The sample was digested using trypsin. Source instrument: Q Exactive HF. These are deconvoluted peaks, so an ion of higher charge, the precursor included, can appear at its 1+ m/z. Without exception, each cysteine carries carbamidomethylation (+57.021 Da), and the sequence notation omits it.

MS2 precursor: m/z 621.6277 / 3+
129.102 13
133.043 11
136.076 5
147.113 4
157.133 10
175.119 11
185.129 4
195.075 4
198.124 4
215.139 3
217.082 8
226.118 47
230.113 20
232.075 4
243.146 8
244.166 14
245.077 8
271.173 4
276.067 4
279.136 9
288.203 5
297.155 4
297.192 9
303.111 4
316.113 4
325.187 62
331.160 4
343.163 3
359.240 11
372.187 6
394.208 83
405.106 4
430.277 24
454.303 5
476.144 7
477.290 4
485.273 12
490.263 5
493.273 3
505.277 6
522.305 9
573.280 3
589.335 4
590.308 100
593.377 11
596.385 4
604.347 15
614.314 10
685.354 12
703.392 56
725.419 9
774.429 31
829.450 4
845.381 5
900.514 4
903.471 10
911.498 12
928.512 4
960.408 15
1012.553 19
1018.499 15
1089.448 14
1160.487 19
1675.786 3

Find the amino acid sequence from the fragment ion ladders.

The 3+ precursor at m/z 621.6277 corresponds to a neutral mass of 1861.861 Da.

y ions in order from the C-terminus, measured from water plus a proton (19.018):
y1 175.119: +156.101 = R
y2 288.203: +113.084 = L/I
y3 359.240: +71.037 = A
y4 430.277: +71.037 = A
y5 590.308: +160.031 = C(+57.02)
y6 703.392: +113.084 = L/I
y7 774.429: +71.037 = A
y8 903.471: +129.042 = E
y9 1018.499: +115.028 = D
MH+ exceeds the last y ion by 844.37, corresponding to an unresolved gap

Start at 1.007 (a proton) and follow the b series from the N-terminus:
b2 243.146: +242.139 = tentatively E + L/I, or K + N, order unknown
b3 372.187: +129.041 = E
b4 485.273: +113.086 = L/I
b5 614.314: +129.041 = E
b6 685.354: +71.040 = A
b7 845.381: +160.027 = C(+57.02)
b8 960.408: +115.027 = D
b9 1089.448: +129.040 = E
b10 1160.487: +71.039 = A

So far the sequence reads (242.139 Da)ELEACDEALCAALR, with masses in place of the unread parts. Read L as L or I.

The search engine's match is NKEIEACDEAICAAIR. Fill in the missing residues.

242.139: NK, 242.138 by calculation
Calculated mass 1861.866 Da; observed 1861.861 Da.

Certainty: secure
Labelled peaks: 590.308 y_5, 703.392 y_6, 226.118 b_2-NH3, 774.429 y_7, 430.277 y_4, 1160.487 b_10, 960.408 b_8, 1018.499 y_9, 1089.448 b_9, 485.273 b_4, 685.354 b_6, 175.119 y_1, 359.240 y_3, 133.043 imm C(cam), 903.471 y_8, 614.314 b_5, 157.133 AI-CO internal, 217.082 DE-CO internal, 243.146 b_2, 245.077 DE internal, 476.144 EACD internal, 372.187 b_3, 845.381 b_7, 288.203 y_2, 276.067 CD internal, 405.106 CDE internal, 185.129 AI internal, 271.173 y_2-NH3, 232.075 AC internal, 303.111 CAA internal, 316.113 DEA internal, 573.280 y_5-NH3